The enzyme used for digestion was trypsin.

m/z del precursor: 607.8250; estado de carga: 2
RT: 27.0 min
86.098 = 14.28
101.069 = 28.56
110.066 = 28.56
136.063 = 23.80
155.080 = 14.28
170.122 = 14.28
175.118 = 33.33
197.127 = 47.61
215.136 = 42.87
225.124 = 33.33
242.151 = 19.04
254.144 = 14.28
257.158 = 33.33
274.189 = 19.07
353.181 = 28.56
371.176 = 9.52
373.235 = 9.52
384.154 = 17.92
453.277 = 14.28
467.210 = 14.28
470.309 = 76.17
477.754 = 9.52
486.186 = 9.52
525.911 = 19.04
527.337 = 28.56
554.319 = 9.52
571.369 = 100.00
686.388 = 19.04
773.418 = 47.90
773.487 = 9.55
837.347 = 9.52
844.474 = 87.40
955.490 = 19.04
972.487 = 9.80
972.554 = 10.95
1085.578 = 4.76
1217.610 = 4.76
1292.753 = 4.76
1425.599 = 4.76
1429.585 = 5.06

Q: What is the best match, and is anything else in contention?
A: ELQASDTPVVR
Confidence in the match: 99%
Not ruled out: none found

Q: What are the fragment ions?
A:
m/z 571.369: y5
m/z 844.474: y8
m/z 470.309: y4
m/z 773.418: y7
m/z 197.127: int(PV)
m/z 215.136: a2
m/z 175.118: y1
m/z 225.124: b2-H2O
m/z 257.158: y2-NH3
m/z 101.069: immonium Q
m/z 353.181: b3-H2O
m/z 274.189: y2
m/z 242.151: int(LQ)
m/z 686.388: y6
m/z 955.490: y9-NH3
m/z 86.098: immonium L/I
m/z 453.277: y4-NH3
m/z 972.487: y9
m/z 477.754: y9-H2O^2
m/z 554.319: y5-NH3
m/z 1085.578: y10

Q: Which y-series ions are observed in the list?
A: y1, y2, y4, y5, y6, y7, y8, y9 and y10.

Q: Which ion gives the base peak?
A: It is y5 at m/z 571.369: the last 5 residues (TPVVR), charge 1+.

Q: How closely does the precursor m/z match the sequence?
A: The calculated value is m/z 607.8224, and the resulting error is +4.3 ppm.

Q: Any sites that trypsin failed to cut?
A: No, none.